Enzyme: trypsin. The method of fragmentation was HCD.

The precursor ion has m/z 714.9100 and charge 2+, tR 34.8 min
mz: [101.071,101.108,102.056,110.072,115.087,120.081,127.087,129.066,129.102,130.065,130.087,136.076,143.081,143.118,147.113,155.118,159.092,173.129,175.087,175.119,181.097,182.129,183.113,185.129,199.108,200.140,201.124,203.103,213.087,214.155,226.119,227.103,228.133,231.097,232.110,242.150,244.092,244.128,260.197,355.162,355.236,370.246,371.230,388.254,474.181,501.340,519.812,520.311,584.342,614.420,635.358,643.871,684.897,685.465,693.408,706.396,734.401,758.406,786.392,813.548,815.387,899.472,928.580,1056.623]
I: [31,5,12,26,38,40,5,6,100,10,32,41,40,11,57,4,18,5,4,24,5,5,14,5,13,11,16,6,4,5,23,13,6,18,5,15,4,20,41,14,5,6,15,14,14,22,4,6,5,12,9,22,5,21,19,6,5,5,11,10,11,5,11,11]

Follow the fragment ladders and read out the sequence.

Precursor: m/z 714.9100; charge: 2+; neutral mass: 1427.805 Da.

Here is the y series, read from the C-terminus and starting from water plus a proton (19.018):
y1 147.113: +128.095 = K
y2 260.197: +113.084 = L/I
y3 388.254: +128.057 = Q
y4 501.340: +113.086 = L/I
y5 614.420: +113.080 = L/I
y6 685.465: +71.045 = A
y7 813.548: +128.083 = K
y8 928.580: +115.032 = D
y9 1056.623: +128.043 = Q
Gap from the last y ion to MH+: 372.19 = an unread stretch

b series, N-terminal residue first, counted from a proton (1.007):
b? 143.081: +142.074 = perhaps A + A
b? 244.128: +101.047 = T
b? 815.387: +571.259 = an unread stretch

Across the two ladders, b 244.128 to the complement of y 1056.623: 129.07 = E

Partial sequence: [142.074 Da]TEQDKALLQLK. Any L could be I.

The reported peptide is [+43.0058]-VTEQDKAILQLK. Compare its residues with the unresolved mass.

Gap 142.074 -> [+43.0058]-V (142.074)
The peptide's calculated mass is 1427.798 Da.

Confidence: 99%
Peak labels: 101.07 is immonium Q | 101.11 is immonium K | 102.06 is immonium E | 115.09 is a1 | 129.10 is y1-H2O | 130.09 is y1-NH3 | 143.08 is b1 | 147.11 is y1 | 185.13 is int(AI) | 200.14 is int(KA) | 203.10 is int(TE-CO) | 213.09 is int(TE-H2O) | 214.16 is int(LQ-CO) | 226.12 is b2-H2O | 231.10 is int(TE) | 242.15 is int(LQ) | 244.09 is int(QD) | 244.13 is b2 | 260.20 is y2 | 355.16 is b3-H2O | 355.24 is int(ILQ) | 370.25 is y3-H2O | 371.23 is y3-NH3 | 388.25 is y3 | 474.18 is int(TEQD) | 501.34 is y4 | 519.81 is y9-H2O²⁺ | 520.31 is y9-NH3²⁺ | 584.34 is y10-H2O²⁺ | 614.42 is y5 | 635.36 is y11-NH3²⁺ | 643.87 is y11²⁺ | 685.47 is y6 | 706.40 is parent-NH3²⁺ | 813.55 is y7 | 815.39 is b7 | 928.58 is y8 | 1056.62 is y9